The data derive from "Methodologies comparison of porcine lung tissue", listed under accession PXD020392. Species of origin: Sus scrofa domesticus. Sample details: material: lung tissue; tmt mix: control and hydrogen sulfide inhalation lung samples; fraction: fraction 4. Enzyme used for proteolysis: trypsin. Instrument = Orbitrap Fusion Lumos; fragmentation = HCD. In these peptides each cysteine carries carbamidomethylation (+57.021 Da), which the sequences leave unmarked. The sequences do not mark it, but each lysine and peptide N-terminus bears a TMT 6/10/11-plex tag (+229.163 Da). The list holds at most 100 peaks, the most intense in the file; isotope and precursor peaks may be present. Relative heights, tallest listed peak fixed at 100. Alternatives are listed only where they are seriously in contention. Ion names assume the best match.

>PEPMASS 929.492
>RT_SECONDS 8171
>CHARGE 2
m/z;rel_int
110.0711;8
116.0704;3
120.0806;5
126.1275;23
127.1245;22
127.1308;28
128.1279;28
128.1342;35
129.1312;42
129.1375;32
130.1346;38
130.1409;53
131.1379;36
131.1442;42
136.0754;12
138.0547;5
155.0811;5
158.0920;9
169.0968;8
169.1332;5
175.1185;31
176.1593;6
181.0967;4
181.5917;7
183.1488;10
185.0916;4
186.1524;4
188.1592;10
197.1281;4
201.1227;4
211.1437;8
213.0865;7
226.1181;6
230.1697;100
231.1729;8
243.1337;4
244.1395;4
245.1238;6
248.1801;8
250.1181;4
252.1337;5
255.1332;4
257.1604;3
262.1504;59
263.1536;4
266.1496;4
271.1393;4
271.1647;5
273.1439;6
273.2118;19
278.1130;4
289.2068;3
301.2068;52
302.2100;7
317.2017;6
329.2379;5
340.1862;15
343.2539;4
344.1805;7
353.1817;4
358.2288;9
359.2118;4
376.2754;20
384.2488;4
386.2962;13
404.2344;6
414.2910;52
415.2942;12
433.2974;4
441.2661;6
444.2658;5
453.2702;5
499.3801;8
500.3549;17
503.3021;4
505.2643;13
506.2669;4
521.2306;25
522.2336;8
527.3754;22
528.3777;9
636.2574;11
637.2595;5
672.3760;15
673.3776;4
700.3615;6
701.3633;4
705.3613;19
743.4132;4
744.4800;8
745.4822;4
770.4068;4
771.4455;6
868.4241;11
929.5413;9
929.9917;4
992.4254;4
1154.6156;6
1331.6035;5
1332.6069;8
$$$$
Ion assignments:
  175.1185 y1
  262.1504 y2
  521.2306 y5
  636.2574 y6
  992.4254 y9
  1331.6035 y12
  301.2068 b1
  414.2910 b2
  527.3754 b3
  158.0920 y1-NH3
  244.1395 y2-H2O
  245.1238 y2-NH3
  273.2118 a1
  386.2962 a2
  499.3801 a3
  340.1862 internal-PLE
  453.2702 internal-LPLE
  230.1697 intact tag
  126.1275 tag reporter
  127.1245 tag reporter
  127.1308 tag reporter
  128.1279 tag reporter
  128.1342 tag reporter
  129.1312 tag reporter
  129.1375 tag reporter
  130.1346 tag reporter
  130.1409 tag reporter
  131.1379 tag reporter
  131.1442 tag reporter
  231.1729 intact tag isotope
  263.1536 y2 isotope
  302.2100 b1 isotope
  415.2942 b2 isotope
  522.2336 y5 isotope
  528.3777 b3 isotope
  637.2595 y6 isotope
  1332.6069 y12 isotope
Suggested sequence: ALLPLELQDDGSDSR
Chance of being right: 99%
Modified residues: only the fixed ones
Backbone bonds with an ion: 8 of 14
Order taken from the database: P4-E6, L7-D9, G11-D13
Likely interfering peptide: SSVSDYVNYDIIVR/2 at m/z 929.99, with b2 404.2344, y4 500.3549, b3 503.3021, b5 705.3613, b6 868.4241, y9 1154.6156